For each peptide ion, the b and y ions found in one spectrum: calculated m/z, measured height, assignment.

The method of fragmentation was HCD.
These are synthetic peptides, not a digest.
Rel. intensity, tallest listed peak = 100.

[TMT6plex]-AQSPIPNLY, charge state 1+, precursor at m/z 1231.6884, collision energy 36
> 295.165 -- 1 <y2>
> 301.207 -- 37 <b1>
> 409.208 -- 1 <y3>
> 429.266 -- 68 <b2>
> 506.261 -- 16 <y4>
> 516.298 -- 100 <b3>
> 613.351 -- 20 <b4>
> 619.345 -- 1 <y5>
> 726.435 -- 54 <b5>
> 823.488 -- 1 <b6>
> 937.530 -- 12 <b7>
> 1050.615 -- 2 <b8>

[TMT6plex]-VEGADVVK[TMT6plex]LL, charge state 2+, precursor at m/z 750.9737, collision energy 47
> 329.239 -- 33 <b1>
> 458.281 -- 25 <b2>
> 515.303 -- 13 <b3>
> 586.340 -- 11 <b4>
> 602.444 -- 15 <y3>
> 628.884 -- 5 <b8++>
> 701.367 -- 100 <b5>
> 701.512 -- 5 <y4>
> 800.435 -- 24 <b6>
> 800.581 -- 3 <y5>
> 899.504 -- 10 <b7>
> 1043.666 -- 1 <y8>
> 1172.709 -- 1 <y9>

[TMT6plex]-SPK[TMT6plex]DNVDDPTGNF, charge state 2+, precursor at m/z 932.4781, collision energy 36
> 280.129 -- 1 <y2>
> 317.202 -- 11 <b1>
> 535.251 -- 7 <y5>
> 550.329 -- 6 <b6++>
> 607.843 -- 34 <b7++>
> 665.356 -- 100 <b8++>
> 713.883 -- 5 <b9++>
> 764.406 -- 5 <b10++>
> 792.917 -- 4 <b11++>
> 849.939 -- 6 <b12++>
> 886.540 -- 6 <b4>
> 1000.583 -- 3 <b5>
> 1099.651 -- 2 <b6>
> 1214.678 -- 6 <b7>
> 1329.705 -- 8 <b8>

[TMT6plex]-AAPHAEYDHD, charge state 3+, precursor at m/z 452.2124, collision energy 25
> 134.045 -- 2 <y1>
> 271.104 -- 18 <y2>
> 303.682 -- 100 <b4++>
> 339.200 -- 33 <b5++>
> 372.244 -- 48 <b2>
> 386.131 -- 5 <y3>
> 403.722 -- 26 <b6++>
> 469.297 -- 42 <b3>
> 485.253 -- 6 <b7++>
> 542.767 -- 97 <b8++>
> 549.194 -- 10 <y4>
> 606.356 -- 7 <b4>
> 678.237 -- 19 <y5>
> 749.274 -- 59 <y6>

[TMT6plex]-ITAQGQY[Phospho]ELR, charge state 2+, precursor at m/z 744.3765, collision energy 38
> 175.119 -- 100 <y1>
> 288.203 -- 84 <y2>
> 343.254 -- 89 <b1>
> 417.246 -- 6 <y3>
> 444.302 -- 44 <b2>
> 515.339 -- 36 <b3>
> 643.398 -- 41 <b4>
> 660.275 -- 5 <y4>
> 700.419 -- 15 <b5>
> 828.478 -- 23 <b6>
> 845.355 -- 25 <y6>
> 1044.451 -- 14 <y8>
> 1071.507 -- 5 <b7>
> 1145.499 -- 31 <y9>
> 1200.550 -- 12 <b8>
> 1313.634 -- 13 <b9>

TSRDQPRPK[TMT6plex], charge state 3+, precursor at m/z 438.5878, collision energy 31
> 189.087 -- 5 <b2>
> 237.168 -- 9 <y2++>
> 315.218 -- 3 <y3++>
> 343.167 -- 2 <b6++>
> 345.188 -- 4 <b3>
> 363.745 -- 13 <y4++>
> 376.276 -- 9 <y1>
> 421.217 -- 17 <b7++>
> 427.774 -- 100 <y5++>
> 460.215 -- 60 <b4>
> 469.744 -- 2 <b8++>
> 473.328 -- 66 <y2>
> 485.288 -- 18 <y6++>
> 588.274 -- 22 <b5>

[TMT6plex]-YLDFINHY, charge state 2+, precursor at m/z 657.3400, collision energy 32
> 182.081 -- 1 <y1>
> 319.140 -- 48 <y2>
> 393.234 -- 10 <b1>
> 433.183 -- 16 <y3>
> 506.318 -- 8 <b2>
> 546.267 -- 2 <y4>
> 566.803 -- 25 <b7++>
> 621.345 -- 74 <b3>
> 693.336 -- 7 <y5>
> 768.413 -- 74 <b4>
> 808.362 -- 1 <y6>
> 881.497 -- 53 <b5>
> 921.446 -- 1 <y7>
> 995.540 -- 100 <b6>

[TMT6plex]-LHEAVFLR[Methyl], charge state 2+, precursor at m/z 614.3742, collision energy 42
> 189.135 -- 100 <y1>
> 302.219 -- 8 <y2>
> 340.700 -- 73 <b4++>
> 343.254 -- 48 <b1>
> 390.234 -- 14 <b5++>
> 443.251 -- 5 <y7++>
> 449.287 -- 5 <y3>
> 463.768 -- 3 <b6++>
> 480.313 -- 23 <b2>
> 548.355 -- 5 <y4>
> 609.356 -- 35 <b3>
> 619.393 -- 28 <y5>
> 680.393 -- 50 <b4>
> 748.435 -- 27 <y6>
> 779.461 -- 32 <b5>
> 885.494 -- 27 <y7>
> 926.530 -- 9 <b6>

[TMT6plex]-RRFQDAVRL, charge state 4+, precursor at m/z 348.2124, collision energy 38
> 132.102 -- 3 <y1>
> 181.462 -- 7 <b2+++>
> 193.639 -- 3 <b1++>
> 271.690 -- 3 <b2++>
> 273.171 -- 6 <b4+++>
> 288.203 -- 38 <y2>
> 311.514 -- 57 <b5+++>
> 335.193 -- 5 <b6+++>
> 335.526 -- 3 <y8+++>
> 345.224 -- 100 <b3++>
> 368.215 -- 3 <b7+++>
> 386.271 -- 7 <b1>
> 387.271 -- 31 <y3>
> 409.253 -- 12 <b4++>
> 458.309 -- 23 <y4>
> 466.767 -- 31 <b5++>
> 502.285 -- 8 <b6++>
> 502.785 -- 5 <y8++>
> 573.336 -- 9 <y5>
> 701.394 -- 2 <y6>

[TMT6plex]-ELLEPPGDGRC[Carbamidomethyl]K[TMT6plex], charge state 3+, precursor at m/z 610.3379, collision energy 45
> 359.213 -- 100 <b1>
> 375.218 -- 58 <y4++>
> 376.276 -- 61 <y1>
> 472.297 -- 93 <b2>
> 509.769 -- 12 <y7++>
> 536.306 -- 34 <y2>
> 558.295 -- 31 <y8++>
> 585.381 -- 62 <b3>
> 714.424 -- 55 <b4>
> 749.429 -- 23 <y4>
> 811.476 -- 4 <b5>
> 864.456 -- 3 <y5>
> 921.477 -- 4 <y6>
> 1018.530 -- 15 <y7>
> 1080.578 -- 5 <b8>
> 1115.583 -- 27 <y8>

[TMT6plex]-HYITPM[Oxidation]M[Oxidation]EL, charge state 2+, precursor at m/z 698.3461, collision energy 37
> 132.102 -- 3 <y1>
> 261.145 -- 1 <y2>
> 367.229 -- 51 <b1>
> 372.716 -- 12 <b4++>
> 408.180 -- 12 <y3>
> 421.242 -- 14 <b5++>
> 494.760 -- 31 <b6++>
> 530.292 -- 69 <b2>
> 555.215 -- 5 <y4>
> 568.278 -- 4 <b7++>
> 643.377 -- 75 <b3>
> 652.268 -- 18 <y5>
> 744.424 -- 100 <b4>
> 841.477 -- 3 <b5>
> 988.512 -- 6 <b6>

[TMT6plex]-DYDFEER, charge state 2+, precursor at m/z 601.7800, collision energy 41
> 175.119 -- 87 <y1>
> 304.162 -- 72 <y2>
> 345.197 -- 38 <b1>
> 433.204 -- 4 <y3>
> 508.260 -- 13 <b2>
> 580.273 -- 48 <y4>
> 623.287 -- 100 <b3>
> 695.299 -- 4 <y5>
> 770.356 -- 19 <b4>
> 858.363 -- 21 <y6>
> 899.398 -- 12 <b5>
> 1028.441 -- 4 <b6>